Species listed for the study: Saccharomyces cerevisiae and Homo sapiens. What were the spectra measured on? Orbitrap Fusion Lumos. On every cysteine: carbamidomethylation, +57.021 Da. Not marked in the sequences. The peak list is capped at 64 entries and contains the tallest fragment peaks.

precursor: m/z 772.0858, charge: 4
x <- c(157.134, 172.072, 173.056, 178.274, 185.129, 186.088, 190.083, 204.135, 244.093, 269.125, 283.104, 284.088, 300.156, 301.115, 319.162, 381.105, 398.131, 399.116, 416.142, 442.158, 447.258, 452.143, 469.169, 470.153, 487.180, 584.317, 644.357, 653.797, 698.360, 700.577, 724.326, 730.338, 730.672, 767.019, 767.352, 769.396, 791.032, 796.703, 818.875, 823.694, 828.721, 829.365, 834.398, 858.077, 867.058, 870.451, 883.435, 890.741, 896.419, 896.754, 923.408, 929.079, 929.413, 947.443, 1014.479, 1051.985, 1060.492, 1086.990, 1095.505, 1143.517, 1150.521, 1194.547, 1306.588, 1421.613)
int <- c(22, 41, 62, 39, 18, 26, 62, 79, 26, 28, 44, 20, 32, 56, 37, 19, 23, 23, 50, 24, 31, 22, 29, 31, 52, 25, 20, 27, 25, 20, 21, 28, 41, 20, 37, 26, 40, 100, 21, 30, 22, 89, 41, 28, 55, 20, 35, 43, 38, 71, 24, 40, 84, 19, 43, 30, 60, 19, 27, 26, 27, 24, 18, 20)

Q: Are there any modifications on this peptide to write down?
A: Yes. To be listed: phosphorylation on S9.

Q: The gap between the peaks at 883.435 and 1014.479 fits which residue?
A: The observed gap, 131.044, agrees with the residue mass of methionine (M), 131.040.

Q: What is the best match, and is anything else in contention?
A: {"DGQDAIAQS[Phospho]PEKESKDYEMNANHKDGK": 0.99}

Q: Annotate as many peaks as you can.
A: 157.134: int. AI-CO, 173.056: b2, 185.129: int. AI, 186.088: int. GQ, 204.135: y2, 244.093: int. QD, 283.104: b3-H2O, 284.088: b3-NH3, 300.156: int. DAI, 301.115: b3, 319.162: y3, 398.131: b4-H2O, 399.116: b4-NH3, 416.142: b4, 447.258: y4, 469.169: b5-H2O, 470.153: b5-NH3, 487.180: b5, 584.317: y5, 653.797: y11^2, 698.360: y6, 769.396: y7, 818.875: y14^2, 829.365: y21^3, 867.058: y22^3, 883.435: y8, 890.741: y23^3, 929.079: y24^3, 929.413: y24^3 M+1, 947.443: y16^2, 1014.479: y9, 1051.985: y18-NH3^2, 1060.492: y18^2, 1143.517: y10, 1194.547: y21-H3PO4^2, 1306.588: y11, 1421.613: y12

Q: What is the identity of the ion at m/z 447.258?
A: At m/z 447.258: y4, corresponding to the last 4 residues (KDGK), charge 1+.

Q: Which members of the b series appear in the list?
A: b2, b3, b4 and b5.